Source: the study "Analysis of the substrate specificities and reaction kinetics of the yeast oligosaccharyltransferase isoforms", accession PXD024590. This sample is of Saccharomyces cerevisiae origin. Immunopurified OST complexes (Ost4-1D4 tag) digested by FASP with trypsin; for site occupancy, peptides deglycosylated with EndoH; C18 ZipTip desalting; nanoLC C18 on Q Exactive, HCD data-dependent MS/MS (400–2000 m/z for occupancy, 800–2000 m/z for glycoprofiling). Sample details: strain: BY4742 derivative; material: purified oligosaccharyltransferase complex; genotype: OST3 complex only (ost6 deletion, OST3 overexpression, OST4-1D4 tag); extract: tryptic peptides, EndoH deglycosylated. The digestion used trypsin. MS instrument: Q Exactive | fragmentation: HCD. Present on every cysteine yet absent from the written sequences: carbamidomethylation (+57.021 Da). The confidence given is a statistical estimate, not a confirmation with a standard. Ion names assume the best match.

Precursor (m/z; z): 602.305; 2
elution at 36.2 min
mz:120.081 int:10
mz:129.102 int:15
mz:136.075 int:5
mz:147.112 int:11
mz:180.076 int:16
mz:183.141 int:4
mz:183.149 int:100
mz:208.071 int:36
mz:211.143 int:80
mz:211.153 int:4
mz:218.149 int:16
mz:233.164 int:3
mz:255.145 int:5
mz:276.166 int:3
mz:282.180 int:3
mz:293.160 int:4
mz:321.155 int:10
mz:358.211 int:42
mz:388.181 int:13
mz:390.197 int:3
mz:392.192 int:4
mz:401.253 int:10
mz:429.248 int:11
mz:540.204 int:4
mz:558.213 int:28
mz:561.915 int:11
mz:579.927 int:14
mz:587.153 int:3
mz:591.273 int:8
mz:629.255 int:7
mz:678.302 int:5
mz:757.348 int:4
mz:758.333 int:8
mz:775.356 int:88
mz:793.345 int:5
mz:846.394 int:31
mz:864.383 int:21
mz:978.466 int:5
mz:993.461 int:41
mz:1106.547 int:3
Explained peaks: a2 = 183.149 | y8 = 775.356 | b2 = 211.143 | b3 = 358.211 | y10 = 993.461 | y9 = 846.394 | PSSNGD internal = 558.213 | y2 = 218.149 | y1-H2O = 129.102 | y8++ = 388.181 | y1 = 147.112 | b4 = 429.248 | a4 = 401.253 | F immonium = 120.081 | y6 = 591.273 | y8-NH3 = 758.333 | y7 = 678.302 | y8-H2O = 757.348 | y4 = 390.197 | y11 = 1106.547
Suggested sequence: PLFAPSSNGDAK
Probability: 0.99
Mods: none; Matched intensity: 76%; Cleavages seen: 9 of 11; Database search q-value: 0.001; Protein match: Nucleoporin NUP100/NSP100 (NUP100, Q02629); Residues: 654-665; Residues the ladder does not order: S7-N8, G9-D10